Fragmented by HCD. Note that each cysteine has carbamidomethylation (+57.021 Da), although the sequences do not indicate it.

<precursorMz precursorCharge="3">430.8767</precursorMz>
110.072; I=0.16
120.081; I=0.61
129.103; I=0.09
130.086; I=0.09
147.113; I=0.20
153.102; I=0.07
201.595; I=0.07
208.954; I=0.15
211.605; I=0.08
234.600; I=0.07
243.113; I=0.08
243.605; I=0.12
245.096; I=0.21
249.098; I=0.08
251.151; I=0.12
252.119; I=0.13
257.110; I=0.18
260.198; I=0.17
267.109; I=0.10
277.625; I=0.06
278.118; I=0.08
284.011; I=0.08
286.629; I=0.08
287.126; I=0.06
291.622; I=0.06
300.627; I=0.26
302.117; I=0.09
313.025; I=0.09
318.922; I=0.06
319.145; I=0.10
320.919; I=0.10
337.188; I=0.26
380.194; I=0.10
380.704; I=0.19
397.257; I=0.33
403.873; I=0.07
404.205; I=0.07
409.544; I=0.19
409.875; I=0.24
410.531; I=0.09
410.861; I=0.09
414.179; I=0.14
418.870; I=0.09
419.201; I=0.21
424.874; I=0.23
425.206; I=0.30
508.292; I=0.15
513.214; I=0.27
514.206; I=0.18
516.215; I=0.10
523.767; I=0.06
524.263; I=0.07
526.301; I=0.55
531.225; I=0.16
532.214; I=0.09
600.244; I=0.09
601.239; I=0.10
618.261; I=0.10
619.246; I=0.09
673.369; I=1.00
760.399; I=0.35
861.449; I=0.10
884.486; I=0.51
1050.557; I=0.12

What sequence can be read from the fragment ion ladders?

Precursor (3+) at m/z 430.8767: neutral mass 1289.608 Da.

From the C-terminus, the y series, with water plus one proton (19.018) as its origin:
y1 147.113: +128.095 = K
y2 260.198: +113.085 = L/I
y3 397.257: +137.059 = H
y4 526.301: +129.044 = E
y5 673.369: +147.068 = F
y6 760.399: +87.030 = S
y7 861.449: +101.050 = T
End of the y ladder to MH+: 429.17 = a stretch of undetermined residues

Series: b; read from: N-terminus; start: a proton (1.007):
b2 245.096: +244.089 = a mass that would fit D + E, or M(+15.99) + P
b3 302.117: +57.021 = G
b5 531.225: +229.108 = a mass that would fit Q + T
b6 618.261: +87.036 = S

b 302.117 plus y 861.449 differs from the neutral mass plus two protons by 128.06 = Q

That gives [gap 244.089]GQTSFEHLK; these steps do not settle the rest. I and L are not distinguished.

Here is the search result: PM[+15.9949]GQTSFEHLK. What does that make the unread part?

PM[+15.9949] weighs 244.088, for the gap of 244.089.
Its calculated mass is 1289.607 Da, and the precursor gives 1289.608.

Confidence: 0.99
Assignments: y1+ at 147.11 | y2+ at 260.20 | y3+ at 397.26 | y4+ at 526.30 | y5+ at 673.37 | y5++ at 337.19 | y6+ at 760.40 | y6++ at 380.70 | y7+ at 861.45 | y9++ at 523.77 | b2+ at 245.10 | b3+ at 302.12 | b5+ at 531.23 | b6+ at 618.26 | b9++ at 516.22 | y1-H2O+ at 129.10 | y1-NH3+ at 130.09 | y4-H2O+ at 508.29 | b5-H2O+ at 513.21 | b6-H2O+ at 600.24 | p-CH4SO+++ at 409.54 | p-H2O+++ at 424.87 | p-NH3+++ at 425.21 | int. EH-H2O at 249.10 | int. HL at 251.15 | int. EH at 267.11 | int. EHL at 380.19 | int. FEH at 414.18 | Imm-H at 110.07 | Imm-F at 120.08 | p-CH4SO+++ iso1 at 409.88